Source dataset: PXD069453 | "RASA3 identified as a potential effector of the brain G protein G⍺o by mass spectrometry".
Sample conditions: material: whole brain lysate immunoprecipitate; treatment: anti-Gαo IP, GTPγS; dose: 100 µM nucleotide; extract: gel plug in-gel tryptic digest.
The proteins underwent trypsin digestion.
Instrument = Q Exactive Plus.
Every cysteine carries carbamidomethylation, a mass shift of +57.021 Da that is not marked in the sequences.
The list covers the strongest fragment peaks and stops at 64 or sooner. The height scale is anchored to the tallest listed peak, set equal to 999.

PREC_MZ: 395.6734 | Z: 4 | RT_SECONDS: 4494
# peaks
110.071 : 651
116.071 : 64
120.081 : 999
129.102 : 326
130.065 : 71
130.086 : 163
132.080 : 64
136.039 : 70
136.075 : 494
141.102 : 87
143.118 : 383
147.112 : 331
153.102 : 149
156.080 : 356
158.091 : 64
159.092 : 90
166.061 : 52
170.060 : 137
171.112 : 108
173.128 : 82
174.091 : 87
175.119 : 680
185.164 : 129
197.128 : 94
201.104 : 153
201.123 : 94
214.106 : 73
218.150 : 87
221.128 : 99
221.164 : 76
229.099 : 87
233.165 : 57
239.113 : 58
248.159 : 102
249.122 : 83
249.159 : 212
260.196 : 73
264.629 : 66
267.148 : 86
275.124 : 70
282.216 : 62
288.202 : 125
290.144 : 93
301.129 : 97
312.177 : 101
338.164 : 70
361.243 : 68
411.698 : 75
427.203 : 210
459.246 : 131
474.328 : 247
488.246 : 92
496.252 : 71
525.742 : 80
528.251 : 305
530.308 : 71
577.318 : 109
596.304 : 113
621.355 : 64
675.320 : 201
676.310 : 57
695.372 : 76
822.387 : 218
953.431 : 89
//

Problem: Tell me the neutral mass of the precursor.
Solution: A neutral mass of 1578.664 Da follows from (m/z − 1.00728) × 4.

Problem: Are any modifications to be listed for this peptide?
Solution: No, none.

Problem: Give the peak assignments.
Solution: 175.119 [y1 +R]; 290.144 [y2 +D]; 427.203 [y3 +H]; 214.106 [y3²⁺]; 528.251 [y4 +T]; 264.629 [y4²⁺]; 675.320 [y5 +F]; 338.164 [y5²⁺]; 822.387 [y6 +F]; 411.698 [y6²⁺]; 953.431 [y7 +M]; 525.742 [y8²⁺ +P]; 158.091 [y1-NH3]; 201.104 [internal-PM-CO]; 221.128 [internal-FT-CO]; 229.099 [internal-PM]; 239.113 [internal-TH]; 249.122 [internal-FT]; 301.129 [internal-YH]; 110.071 [imm(H)]; 120.081 [imm(F)]; 136.075 [imm(Y)]

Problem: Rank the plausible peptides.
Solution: NDYHPMFFTHDR
Confidence: 0.99

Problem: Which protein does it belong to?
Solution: Engulfment and cell motility protein 2 (Elmo2, Q8BHL5), residues 444 to 455.